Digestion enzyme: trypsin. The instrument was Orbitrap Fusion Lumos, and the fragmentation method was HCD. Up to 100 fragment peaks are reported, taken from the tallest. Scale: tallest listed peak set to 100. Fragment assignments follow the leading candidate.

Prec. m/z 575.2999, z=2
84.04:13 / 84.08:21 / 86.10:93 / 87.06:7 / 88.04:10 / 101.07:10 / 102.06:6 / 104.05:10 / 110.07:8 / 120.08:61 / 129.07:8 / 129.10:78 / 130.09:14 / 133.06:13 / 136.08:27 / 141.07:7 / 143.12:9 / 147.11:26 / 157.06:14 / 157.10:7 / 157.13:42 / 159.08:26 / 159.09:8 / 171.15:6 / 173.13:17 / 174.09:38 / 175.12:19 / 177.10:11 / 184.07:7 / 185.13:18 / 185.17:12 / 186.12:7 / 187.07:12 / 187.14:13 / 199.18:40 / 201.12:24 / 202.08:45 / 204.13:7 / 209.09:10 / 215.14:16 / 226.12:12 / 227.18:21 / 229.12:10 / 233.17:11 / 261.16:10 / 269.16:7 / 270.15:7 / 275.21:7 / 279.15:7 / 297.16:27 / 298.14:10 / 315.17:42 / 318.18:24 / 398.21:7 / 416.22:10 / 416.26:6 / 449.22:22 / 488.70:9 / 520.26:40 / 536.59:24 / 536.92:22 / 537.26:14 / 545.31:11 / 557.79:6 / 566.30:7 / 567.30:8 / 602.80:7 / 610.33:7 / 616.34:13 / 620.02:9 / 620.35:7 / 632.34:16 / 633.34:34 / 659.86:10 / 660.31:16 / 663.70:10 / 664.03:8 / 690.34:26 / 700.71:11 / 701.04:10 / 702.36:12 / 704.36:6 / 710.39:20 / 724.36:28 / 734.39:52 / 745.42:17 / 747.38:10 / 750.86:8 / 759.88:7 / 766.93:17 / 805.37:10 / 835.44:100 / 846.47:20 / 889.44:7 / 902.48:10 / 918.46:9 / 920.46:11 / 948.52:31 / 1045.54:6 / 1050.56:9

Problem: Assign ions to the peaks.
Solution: 147.11 y1; 204.13 y2; 261.16 y3; 318.18 y4; 449.22 y5; 520.26 y6; 633.34 y7; 734.39 y8; 835.44 y9; 948.52 y10; 202.08 b2; 315.17 b3; 416.22 b4; 889.44 b9; 129.10 y1-H2O; 130.09 y1-NH3; 186.12 y2-H2O; 184.07 b2-H2O; 297.16 b3-H2O; 298.14 b3-NH3; 398.21 b4-H2O; 87.06 a1; 174.09 a2; 566.30 precursor-H2O++; 84.08 K-NH3 immonium; 86.10 L/I immonium; 104.05 M immonium

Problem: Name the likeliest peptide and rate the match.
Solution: NSLTTLAMGGGK
ID confidence: 99%
Likely co-fragmented peptide: DC(cam)KDRWDMAEQLR (3+), giving 175.12 y1; 416.26 y3; 545.31 y4; 616.34 y5; 747.38 y6